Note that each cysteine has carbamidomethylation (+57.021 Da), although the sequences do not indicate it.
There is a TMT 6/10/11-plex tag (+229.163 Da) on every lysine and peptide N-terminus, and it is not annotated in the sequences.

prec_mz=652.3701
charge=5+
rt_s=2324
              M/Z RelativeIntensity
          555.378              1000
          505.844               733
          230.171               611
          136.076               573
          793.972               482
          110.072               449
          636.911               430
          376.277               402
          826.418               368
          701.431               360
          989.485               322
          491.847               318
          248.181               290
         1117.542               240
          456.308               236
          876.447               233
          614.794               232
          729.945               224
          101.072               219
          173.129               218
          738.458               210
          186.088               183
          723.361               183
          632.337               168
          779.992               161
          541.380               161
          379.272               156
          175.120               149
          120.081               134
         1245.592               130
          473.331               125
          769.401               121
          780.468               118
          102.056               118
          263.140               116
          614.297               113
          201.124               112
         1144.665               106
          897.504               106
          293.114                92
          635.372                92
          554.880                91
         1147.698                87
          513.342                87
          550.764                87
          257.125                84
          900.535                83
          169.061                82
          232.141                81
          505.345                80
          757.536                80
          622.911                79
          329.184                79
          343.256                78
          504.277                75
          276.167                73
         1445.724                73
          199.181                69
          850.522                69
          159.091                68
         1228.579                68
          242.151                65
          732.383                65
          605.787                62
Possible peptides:
- GLKPGVVYEGQLISIQQYGHQEVTR, 99%
Modifications: only the fixed ones | Elemental formula: C141[13C]8H239N37[15N]2O42 | Share of listed intensity explained: 72% | Backbone bonds with an ion: 19 of 24 | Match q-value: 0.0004 | Protein match: Fibronectin (FN1, P02751) | Location: 670-694 | Species: Homo sapiens | Measured neutral mass: 3256.814 Da
Assigned peaks: 101.072 = imm Q; 102.056 = imm E; 110.072 = imm H; 136.076 = imm Y; 173.129 = internal-IS-CO; 175.120 = y1; 186.088 = internal-GQ; 201.124 = internal-IS; 230.171 = cleaved tag; 242.151 = internal-QL; 257.125 = internal-QQ; 263.140 = internal-VY; 276.167 = y2; 293.114 = internal-YE; 329.184 = internal-SIQ; 379.272 = b3^2; 456.308 = b5^2; 504.277 = y4; 505.844 = b6^2; 550.764 = y9-NH3^2; 555.378 = b7^2; 614.297 = y10-H2O^2; 614.794 = y10-NH3^2; 632.337 = y5; 636.911 = b8^2; 701.431 = b9^2; 723.361 = y12^2; 729.945 = b10^2; 757.536 = b3; 769.401 = y6; 793.972 = b11^2; 826.418 = y7; 850.522 = b12^2; 989.485 = y8; 1117.542 = y9; 1228.579 = y10-NH3; 1245.592 = y10; 1445.724 = y12

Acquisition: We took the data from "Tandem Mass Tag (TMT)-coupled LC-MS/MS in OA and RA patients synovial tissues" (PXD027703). The sample was taken from Homo sapiens. Sample conditions: run type: fraction series; material: synovial tissue; mixed groups: rheumatoid arthritis pools and osteoarthritis pools; extract: high pH reversed-phase peptide fraction. Protease used: trypsin. MS/MS on Q Exactive, fragmentation by HCD.